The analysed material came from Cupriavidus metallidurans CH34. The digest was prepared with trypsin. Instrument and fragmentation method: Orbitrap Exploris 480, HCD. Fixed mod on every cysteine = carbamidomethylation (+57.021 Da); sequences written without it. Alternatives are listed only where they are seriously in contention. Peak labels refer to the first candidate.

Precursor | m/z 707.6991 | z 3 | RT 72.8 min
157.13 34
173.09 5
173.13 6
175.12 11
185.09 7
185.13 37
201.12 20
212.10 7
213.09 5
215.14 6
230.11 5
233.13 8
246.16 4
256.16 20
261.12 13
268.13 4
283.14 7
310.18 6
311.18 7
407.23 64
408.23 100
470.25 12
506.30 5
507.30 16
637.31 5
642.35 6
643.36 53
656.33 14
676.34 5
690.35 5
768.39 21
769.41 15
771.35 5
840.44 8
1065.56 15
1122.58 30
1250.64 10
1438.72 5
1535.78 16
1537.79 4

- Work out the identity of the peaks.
  157.13: a2 | 173.09: internal-AT | 175.12: y1 | 185.09: internal-PS | 185.13: b2 | 212.10: internal-TQ-H2O | 230.11: internal-TQ | 246.16: y2 | 256.16: b3 | 283.14: internal-QGP | 470.25: y4 | 656.33: y5 | 676.34: y12²⁺ | 768.39: y14²⁺ | 769.41: y6 | 840.44: y7 | 1065.56: y9 | 1122.58: y10 | 1250.64: y11 | 1438.72: y13 | 1535.78: y14

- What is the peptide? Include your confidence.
  ALAASATPSTQGPQALWSHAR
P(correct): 0.99

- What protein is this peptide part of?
  Pyridine nucleotide-disulfide oxidoreductase, class I (Rmet_2398, Q1LKQ1), residues 66 to 86.

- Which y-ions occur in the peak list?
  y1, y2, y4, y5, y6, y7, y9, y10, y11, y12, y13 and y14.

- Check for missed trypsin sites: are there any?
  There are none.

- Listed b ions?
  b2 and b3.